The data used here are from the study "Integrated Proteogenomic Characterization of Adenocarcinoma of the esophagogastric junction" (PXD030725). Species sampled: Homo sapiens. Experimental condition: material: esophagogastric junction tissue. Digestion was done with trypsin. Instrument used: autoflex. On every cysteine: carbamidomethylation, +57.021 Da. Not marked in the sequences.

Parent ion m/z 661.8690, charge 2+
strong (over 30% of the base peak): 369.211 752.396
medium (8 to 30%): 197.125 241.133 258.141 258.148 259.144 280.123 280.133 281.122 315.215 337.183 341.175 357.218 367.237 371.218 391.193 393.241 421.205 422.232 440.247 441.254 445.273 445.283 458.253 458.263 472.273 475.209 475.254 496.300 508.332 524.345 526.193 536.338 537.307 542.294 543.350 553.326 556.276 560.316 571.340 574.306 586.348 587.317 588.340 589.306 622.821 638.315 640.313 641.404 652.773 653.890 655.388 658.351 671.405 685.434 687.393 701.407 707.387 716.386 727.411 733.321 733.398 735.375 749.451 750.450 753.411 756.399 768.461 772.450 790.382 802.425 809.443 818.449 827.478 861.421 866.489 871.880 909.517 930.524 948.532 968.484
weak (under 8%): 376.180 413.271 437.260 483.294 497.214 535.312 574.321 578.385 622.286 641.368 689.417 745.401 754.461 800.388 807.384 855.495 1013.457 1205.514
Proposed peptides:
1. ASVVTLPVYLNF | almost certain, 99%
Intensity explained: 25% | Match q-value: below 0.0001 | Protein: Cytoplasmic dynein 1 heavy chain 1 (DYNC1H1, Q14204) | Position in protein: 4602-4613
Fragment assignments: 280.133 y2, 556.276 y4, 752.396 y6, 258.148 b3, 357.218 b4, 458.263 b5, 571.340 b6, 930.524 b9, 376.180 y3-NH3, 638.315 y5-NH3, 735.375 y6-NH3, 948.532 y8-H2O, 440.247 b5-H2O, 553.326 b6-H2O, 749.451 b8-H2O, 543.350 a6, 587.317 PVYLN internal